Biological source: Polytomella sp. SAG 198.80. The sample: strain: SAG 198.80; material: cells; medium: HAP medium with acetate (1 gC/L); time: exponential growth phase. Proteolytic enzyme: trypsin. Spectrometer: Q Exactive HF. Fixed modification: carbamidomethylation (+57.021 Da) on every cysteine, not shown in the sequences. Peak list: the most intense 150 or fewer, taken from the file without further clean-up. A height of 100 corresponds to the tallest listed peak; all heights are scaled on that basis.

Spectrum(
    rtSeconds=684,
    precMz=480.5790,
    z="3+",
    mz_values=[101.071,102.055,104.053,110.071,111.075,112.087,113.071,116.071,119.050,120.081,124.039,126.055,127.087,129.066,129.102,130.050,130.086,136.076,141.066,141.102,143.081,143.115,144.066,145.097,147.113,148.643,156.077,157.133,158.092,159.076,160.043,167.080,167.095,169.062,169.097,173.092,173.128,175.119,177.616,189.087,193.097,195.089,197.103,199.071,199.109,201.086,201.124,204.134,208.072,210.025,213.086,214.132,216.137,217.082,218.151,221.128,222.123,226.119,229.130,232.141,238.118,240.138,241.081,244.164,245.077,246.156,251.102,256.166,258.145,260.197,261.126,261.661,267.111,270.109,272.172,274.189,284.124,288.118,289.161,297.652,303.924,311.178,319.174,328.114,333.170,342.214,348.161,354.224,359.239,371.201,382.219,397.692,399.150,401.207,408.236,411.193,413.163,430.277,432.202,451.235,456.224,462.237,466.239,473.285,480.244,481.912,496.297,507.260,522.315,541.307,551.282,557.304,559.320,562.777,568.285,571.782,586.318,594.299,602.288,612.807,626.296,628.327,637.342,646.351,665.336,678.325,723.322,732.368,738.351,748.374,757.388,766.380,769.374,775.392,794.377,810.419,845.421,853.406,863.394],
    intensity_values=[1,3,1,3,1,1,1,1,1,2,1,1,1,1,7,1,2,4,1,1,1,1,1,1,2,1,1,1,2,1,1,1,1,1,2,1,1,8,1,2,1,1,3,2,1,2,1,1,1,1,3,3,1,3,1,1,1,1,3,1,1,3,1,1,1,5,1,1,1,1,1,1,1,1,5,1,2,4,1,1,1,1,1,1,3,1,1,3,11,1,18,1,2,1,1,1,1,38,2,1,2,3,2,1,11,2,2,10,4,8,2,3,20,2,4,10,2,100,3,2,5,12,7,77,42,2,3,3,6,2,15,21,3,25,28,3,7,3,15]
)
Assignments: 594.299 b6, 646.351 y6, 665.336 b7, 430.277 y4, 794.377 b8, 775.392 y7, 766.380 a8, 559.320 y5, 382.219 b4, 757.388 y7-H2O, 863.394 b9-H2O, 359.239 y3, 175.119 y1, 541.307 y5-H2O, 637.342 a7, 246.156 y2, 288.118 internal-AES, 102.055 Imm-E, 354.224 a4, 240.138 b5 2+, 217.082 internal-ES, 214.132 b2, 333.170 b7 2+, 229.130 y2-NH3, 213.086 internal-PD, 197.103 b2-NH3, 201.086 internal-AE, 432.202 b9-H2O 2+, 189.087 internal-ES-CO, 169.097 internal-PA, 284.124 internal-APD, 199.071 internal-ES-H2O, 158.092 y1-NH3, 413.163 internal-PDAE, 342.214 y3-NH3, 397.692 b8 2+, 173.092 internal-AE-CO, 141.102 internal-PA-CO, 297.652 b6 2+, 311.178 b3, 112.087 Imm-R-NH3, 270.109 internal-AES-H2O, 256.166 internal-ALA
Likeliest peptide: GRPAPDAESEALAR
Assignment confidence: very strong, 99%
Modified residues: none | Chemical formula: C59H98N20O22 | Theoretical neutral mass: 1438.7165 Da | Share of listed intensity explained: 74% | Protein match: Uncharacterized protein (PPAR00522_LOCUS15370, A0A7S0YIJ2) | Location: 45-58 | Order not fixed by the main ion series: G1-R2